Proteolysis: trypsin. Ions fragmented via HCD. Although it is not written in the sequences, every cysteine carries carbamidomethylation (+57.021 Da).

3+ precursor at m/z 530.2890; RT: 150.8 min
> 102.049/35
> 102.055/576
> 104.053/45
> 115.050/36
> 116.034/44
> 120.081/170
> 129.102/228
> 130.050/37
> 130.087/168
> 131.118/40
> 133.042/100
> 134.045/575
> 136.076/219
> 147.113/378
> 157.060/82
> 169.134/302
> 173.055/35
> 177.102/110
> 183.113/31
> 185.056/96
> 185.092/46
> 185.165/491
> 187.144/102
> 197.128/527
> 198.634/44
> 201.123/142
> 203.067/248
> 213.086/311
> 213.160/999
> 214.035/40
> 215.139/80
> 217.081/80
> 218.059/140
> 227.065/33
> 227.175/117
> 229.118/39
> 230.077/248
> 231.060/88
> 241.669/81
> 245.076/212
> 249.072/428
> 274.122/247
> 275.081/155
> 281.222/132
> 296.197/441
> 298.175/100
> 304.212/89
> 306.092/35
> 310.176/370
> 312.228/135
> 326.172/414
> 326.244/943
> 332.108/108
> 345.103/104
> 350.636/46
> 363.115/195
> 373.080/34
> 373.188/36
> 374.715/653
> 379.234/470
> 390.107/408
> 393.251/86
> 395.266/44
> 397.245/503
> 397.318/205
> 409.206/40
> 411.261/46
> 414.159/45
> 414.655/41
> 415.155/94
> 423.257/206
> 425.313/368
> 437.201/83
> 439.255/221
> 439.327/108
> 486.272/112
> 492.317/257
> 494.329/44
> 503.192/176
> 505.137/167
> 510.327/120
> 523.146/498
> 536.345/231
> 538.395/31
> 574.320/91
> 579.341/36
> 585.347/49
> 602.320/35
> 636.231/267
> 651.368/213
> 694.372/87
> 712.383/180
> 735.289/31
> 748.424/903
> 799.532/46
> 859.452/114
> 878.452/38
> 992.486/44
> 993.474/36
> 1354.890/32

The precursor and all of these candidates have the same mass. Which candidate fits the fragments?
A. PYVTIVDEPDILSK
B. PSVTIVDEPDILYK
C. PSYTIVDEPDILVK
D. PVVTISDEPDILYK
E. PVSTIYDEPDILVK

PVVTISDEPDILYK, choice D. A count of matched b and y ions gives 2 for A, 10 for B, 2 for C, 13 for D and 2 for E.

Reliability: 0.99
Ions assigned:
m/z 102.055: Imm-E
m/z 129.102: y1-18
m/z 130.087: y1-17
m/z 136.076: Imm-Y
m/z 147.113: y1
m/z 169.134: a2
m/z 197.128: b2
m/z 296.197: b3
m/z 310.176: y2
m/z 326.172: PDI internal
m/z 332.108: SDE internal
m/z 374.715: y6^2
m/z 379.234: b4-18
m/z 397.245: b4
m/z 423.257: y3
m/z 439.255: PDIL internal
m/z 492.317: b5-18
m/z 510.327: b5
m/z 536.345: y4
m/z 602.320: PDILY internal
m/z 651.368: y5
m/z 694.372: b7-18
m/z 712.383: b7
m/z 748.424: y6
m/z 859.452: y7-18
m/z 992.486: y8